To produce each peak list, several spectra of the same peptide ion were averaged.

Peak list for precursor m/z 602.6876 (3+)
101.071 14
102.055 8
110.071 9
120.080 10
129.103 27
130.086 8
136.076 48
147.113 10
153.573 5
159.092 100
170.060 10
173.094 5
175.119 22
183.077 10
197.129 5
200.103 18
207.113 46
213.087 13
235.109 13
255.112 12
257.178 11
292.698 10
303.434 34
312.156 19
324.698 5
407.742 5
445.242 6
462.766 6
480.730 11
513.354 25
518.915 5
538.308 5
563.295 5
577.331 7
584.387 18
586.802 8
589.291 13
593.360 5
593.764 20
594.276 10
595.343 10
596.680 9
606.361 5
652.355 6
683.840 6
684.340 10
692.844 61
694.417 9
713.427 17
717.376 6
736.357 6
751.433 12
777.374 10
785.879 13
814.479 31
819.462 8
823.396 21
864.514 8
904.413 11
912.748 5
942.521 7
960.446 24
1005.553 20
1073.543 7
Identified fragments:
mz,ion
101.071,imm(Q)
102.055,imm(E)
175.119,y1
197.129,a2
207.113,b2-H2O
257.178,y4(2+)
292.698,y5(2+)
407.742,y7(2+)
462.766,y8-H2O(2+)
513.354,y4
538.308,b10-H2O(2+)
577.331,b5-H2O
584.387,y5
595.343,b5
596.680,p-H2O(3+)
606.361,y11(2+)
694.417,b6
713.427,y6
751.433,b7
814.479,y7
864.514,b8
942.521,y8
Suggested sequence: Q(pyro)LEKIVGLQTEAPLKR (firm, 99%)
PTMs: cyclisation to pyroglutamate on Q1
Cleavages seen: 9 of 15
Protein: Formate acetyltransferase 1 (pflB, P09373)
Taxon: Escherichia coli

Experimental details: Organism(s): Escherichia coli. Dissociation method: HCD.